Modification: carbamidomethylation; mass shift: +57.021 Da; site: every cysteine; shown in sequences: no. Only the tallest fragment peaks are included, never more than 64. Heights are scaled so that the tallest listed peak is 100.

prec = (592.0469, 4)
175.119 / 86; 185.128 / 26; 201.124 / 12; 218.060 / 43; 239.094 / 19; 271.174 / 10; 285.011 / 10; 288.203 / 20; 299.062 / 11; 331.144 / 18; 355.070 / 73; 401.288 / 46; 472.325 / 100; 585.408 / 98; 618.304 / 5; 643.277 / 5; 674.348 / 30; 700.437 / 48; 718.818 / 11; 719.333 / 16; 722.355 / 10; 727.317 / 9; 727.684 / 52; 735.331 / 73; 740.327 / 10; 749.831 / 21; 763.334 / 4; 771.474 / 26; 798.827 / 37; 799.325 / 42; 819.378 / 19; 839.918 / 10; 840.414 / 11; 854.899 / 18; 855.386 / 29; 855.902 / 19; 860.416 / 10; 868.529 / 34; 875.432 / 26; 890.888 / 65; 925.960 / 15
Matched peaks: none
Putative peptide: no reliable match
Observed mass: 2364.158 Da

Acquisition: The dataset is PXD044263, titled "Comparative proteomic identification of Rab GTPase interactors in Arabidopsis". The specimen is from Arabidopsis thaliana. The digestion used trypsin. Spectrometer: Q Exactive.